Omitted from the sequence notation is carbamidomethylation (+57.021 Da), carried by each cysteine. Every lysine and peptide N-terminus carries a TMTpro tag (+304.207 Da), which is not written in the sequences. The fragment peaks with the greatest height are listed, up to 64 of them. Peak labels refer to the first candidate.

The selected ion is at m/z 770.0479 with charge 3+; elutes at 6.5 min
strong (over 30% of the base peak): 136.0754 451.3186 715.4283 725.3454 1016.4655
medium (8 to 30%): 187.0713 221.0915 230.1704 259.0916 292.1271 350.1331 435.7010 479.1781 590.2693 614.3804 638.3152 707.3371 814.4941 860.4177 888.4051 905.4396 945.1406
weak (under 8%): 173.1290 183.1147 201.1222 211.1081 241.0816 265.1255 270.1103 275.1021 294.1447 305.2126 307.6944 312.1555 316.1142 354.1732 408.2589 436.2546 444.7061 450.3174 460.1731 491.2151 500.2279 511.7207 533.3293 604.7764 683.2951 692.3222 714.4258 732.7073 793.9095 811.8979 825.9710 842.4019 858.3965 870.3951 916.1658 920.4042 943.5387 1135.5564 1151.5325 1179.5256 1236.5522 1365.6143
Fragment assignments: 136.08 is Y immonium | 1016.47 is b6 | 715.43 is y3 | 451.32 is y1 | 725.35 is b4 | 638.32 is b3 | 187.07 is internal-GE | 707.34 is b4-H2O | 614.38 is y2 | 888.41 is b5 | 814.49 is y4 | 259.09 is internal-EE | 350.13 is internal-YGE | 221.09 is internal-YG | 860.42 is a5 | 479.18 is internal-YGEE | 292.13 is internal-YQ | 436.25 is b1 | 316.11 is internal-GEE | 1151.53 is a7 | 1179.53 is b7 | 943.54 is y5 | 305.21 is tag ion | 1236.55 is b8 | 241.08 is internal-EE-H2O | 307.69 is y2(2+) | 870.40 is b5-H2O | 173.13 is internal-VT-CO | 201.12 is internal-VT | 408.26 is a1
Peptide call: MSDSYQYGEEVTYK - 99%
Molecular formula: C90[13C]14H156N18[15N]4O34S
Calculated mass: 2307.1226 Da
Protein match: Complement factor H (CFH, P08603)
Position in protein: 945-958

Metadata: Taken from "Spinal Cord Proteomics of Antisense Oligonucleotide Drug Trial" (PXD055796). The sample was obtained from Homo sapiens. Sample details: run type: fraction series; material: spinal cord tissue; extract: high-pH reversed-phase peptide fraction; fraction: 62. Peptides were produced with trypsin as the protease. Spectra were recorded on Orbitrap Astral using HCD fragmentation.